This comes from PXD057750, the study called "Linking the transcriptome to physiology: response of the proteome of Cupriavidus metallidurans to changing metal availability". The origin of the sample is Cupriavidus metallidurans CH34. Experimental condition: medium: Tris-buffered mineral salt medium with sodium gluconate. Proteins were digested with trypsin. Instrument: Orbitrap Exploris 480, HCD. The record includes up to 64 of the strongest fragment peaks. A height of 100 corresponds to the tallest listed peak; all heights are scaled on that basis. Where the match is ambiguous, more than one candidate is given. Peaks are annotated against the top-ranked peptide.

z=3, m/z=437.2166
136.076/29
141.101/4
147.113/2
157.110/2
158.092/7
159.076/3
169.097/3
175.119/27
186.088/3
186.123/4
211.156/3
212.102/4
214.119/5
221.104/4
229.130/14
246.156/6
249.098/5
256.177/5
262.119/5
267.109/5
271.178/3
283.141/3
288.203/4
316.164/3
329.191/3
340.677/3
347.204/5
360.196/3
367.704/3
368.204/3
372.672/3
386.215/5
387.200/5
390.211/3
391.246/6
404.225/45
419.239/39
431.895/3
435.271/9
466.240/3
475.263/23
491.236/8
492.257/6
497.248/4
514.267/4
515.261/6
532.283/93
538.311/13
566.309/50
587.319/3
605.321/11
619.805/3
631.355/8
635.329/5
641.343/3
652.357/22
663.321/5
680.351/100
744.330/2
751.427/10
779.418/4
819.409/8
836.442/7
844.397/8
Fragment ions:
175.119  y_1 +R
288.203  y_2 +L
435.271  y_3 +F
566.309  y_4 +M
844.397  y_6 +YD
491.236  y_7++ +H
619.805  y_9++ +KE
466.240  b_4
744.330  b_6 +YD
372.672  b_6++
157.110  y_1-H2O
158.092  y_1-NH3
271.178  y_2-NH3
663.321  y_5-H2O
136.076  imm(Y)
Candidate: AKEHYDMFLR
Reliability: near certain, 99%
Other contenders: n/a
Modifications: none
Share of listed intensity explained: 23%
Cleavages seen: 7 of 9
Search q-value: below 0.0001
Organism: Cupriavidus metallidurans
Residues the ladder does not order: K2-E3, Y5-D6